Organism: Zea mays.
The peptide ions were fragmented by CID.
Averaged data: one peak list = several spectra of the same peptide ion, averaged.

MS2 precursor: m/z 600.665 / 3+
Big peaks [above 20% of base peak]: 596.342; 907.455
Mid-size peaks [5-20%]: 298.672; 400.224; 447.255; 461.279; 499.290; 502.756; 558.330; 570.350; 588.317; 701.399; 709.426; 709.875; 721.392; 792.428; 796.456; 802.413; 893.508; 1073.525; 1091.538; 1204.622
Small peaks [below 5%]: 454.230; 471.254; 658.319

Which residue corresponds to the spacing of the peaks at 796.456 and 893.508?
The two peaks differ by 97.052; this matches proline (P), residue mass 97.053.

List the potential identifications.
IHPLPYADPSLPVQPR (confidence 0.99)

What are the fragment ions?
  298.672 y5(2+)
  400.224 y3
  447.255 y8(2+)
  454.230 b8(2+)
  461.279 b4
  471.254 internal PLPY
  499.290 y4
  502.756 b9(2+)
  558.330 b5
  596.342 y5
  709.426 y6
  721.392 b6
  792.428 b7
  796.456 y7
  893.508 y8
  907.455 b8
  1073.525 b10-H2O
  1091.538 b10
  1204.622 b11

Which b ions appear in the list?
b4, b5, b6, b7, b8, b9, b10 and b11.

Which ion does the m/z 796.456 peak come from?
The m/z 796.456 peak is y7, meaning the last 7 residues (SLPVQPR), charge 1+.